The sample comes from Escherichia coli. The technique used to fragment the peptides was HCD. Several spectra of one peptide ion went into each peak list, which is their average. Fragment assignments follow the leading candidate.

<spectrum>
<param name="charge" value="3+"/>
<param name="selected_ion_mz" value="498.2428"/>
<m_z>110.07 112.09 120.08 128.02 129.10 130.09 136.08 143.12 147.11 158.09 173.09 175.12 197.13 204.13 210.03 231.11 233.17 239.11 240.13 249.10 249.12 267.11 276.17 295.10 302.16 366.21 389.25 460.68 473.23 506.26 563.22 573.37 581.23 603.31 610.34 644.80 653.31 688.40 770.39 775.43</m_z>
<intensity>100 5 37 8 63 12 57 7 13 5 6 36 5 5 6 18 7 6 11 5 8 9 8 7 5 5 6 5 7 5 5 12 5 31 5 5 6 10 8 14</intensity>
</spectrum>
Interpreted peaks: 175.12 = y1 +R; 276.17 = y2 +T; 389.25 = y3 +L; 573.37 = y5 +AI; 688.40 = y6 +D; 775.43 = y7 +S; 267.11 = b2 +EH; 581.23 = b5 +GT[Formyl]Q; 460.68 = b8^2+ +HSD; 158.09 = y1-17; 249.10 = b2-18; 563.22 = b5-18; 239.11 = a2; 110.07 = imm(H); 112.09 = imm(R-17)
First choice: EHGT[Formyl]QHSDAILTR
Posterior probability: 0.80
Alternative assignments: [Formyl]-EHGTQHSDAILTR (prob. 0.15)
The site of the modification is ambiguous.